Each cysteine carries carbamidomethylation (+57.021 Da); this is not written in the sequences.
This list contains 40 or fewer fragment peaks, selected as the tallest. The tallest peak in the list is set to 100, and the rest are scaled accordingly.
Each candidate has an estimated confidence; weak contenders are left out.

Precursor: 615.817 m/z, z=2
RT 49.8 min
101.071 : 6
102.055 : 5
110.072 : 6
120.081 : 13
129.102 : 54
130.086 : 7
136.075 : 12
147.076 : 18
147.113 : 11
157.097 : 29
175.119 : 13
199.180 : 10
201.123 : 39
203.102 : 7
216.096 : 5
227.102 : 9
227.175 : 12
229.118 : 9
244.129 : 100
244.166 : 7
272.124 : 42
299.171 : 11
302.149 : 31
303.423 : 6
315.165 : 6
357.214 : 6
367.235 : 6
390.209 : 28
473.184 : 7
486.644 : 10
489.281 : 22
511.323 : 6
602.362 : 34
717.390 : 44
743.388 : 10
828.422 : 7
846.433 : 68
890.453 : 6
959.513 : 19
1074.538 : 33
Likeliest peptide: GVDIEDLVSQR, probability 99%
Chemical formula: C51H87N15O20 | Intensity explained: 74% | Backbone bonds with an ion: 8 of 10 | From protein: Putative citrate synthase 2 (citA, P9WPD3) | Protein positions: 36-46 | Order not shown by the fragments: G1-V2, S9-Q10
What each peak is: 101.071 immonium Q, 102.055 immonium E, 129.102 a2, 157.097 b2, 175.119 y1, 201.123 internal DI-CO, 216.096 internal SQ, 229.118 internal DI, 244.129 a3, 272.124 b3, 315.165 internal VSQ, 390.209 y3, 473.184 internal DIED, 489.281 y4, 602.362 y5, 717.390 y6, 828.422 y7-H2O, 846.433 y7, 959.513 y8, 1074.538 y9

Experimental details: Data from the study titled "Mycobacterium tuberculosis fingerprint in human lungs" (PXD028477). Organisms in this study: Homo sapiens and Mycobacterium tuberculosis H37Rv. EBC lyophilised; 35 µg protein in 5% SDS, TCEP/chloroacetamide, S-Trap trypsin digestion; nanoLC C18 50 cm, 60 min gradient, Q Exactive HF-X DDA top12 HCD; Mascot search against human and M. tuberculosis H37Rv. Protein digestion was performed with trypsin. Recorded on Q Exactive HF-X.